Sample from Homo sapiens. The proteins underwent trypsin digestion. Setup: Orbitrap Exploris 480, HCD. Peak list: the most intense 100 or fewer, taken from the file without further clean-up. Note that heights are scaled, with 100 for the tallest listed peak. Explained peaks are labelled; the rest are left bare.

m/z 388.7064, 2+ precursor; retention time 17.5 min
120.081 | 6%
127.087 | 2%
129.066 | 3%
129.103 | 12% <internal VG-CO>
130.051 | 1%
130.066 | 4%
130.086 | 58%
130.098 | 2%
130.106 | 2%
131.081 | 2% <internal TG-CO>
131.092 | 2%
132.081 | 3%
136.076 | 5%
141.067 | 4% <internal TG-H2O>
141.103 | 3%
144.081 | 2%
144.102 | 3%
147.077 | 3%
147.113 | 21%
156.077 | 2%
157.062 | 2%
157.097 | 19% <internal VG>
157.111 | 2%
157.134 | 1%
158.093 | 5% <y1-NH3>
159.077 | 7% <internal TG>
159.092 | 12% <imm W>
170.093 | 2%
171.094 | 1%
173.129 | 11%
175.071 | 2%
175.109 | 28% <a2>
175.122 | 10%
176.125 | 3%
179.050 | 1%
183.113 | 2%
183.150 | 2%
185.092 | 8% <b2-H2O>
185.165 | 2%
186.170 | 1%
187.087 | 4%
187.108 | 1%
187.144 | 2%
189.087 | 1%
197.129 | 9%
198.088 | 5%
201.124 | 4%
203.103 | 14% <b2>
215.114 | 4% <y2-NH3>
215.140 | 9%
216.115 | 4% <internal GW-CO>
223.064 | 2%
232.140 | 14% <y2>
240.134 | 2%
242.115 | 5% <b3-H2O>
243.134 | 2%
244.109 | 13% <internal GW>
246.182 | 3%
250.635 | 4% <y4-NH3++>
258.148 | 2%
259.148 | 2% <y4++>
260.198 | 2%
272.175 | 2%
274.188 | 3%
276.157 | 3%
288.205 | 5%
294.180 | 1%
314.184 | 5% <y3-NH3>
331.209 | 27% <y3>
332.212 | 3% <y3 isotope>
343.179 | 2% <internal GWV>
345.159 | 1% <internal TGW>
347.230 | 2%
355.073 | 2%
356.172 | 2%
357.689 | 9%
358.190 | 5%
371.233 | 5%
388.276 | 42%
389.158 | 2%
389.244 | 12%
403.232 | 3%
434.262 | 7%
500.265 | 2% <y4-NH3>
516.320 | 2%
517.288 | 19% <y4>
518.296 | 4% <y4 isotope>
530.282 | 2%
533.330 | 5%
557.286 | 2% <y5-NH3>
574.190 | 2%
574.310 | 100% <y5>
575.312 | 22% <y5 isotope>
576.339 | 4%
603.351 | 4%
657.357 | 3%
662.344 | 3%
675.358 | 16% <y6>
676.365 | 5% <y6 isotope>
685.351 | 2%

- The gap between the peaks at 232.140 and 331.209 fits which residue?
  gap=99.069; residue=valine (V); residue mass=99.068

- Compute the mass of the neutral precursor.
  The calculation (m/z − 1.00728) × 2 returns 775.398 Da.

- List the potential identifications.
  - TTGWVGR, probability 99%

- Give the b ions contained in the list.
  b2.

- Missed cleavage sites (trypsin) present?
  None were missed.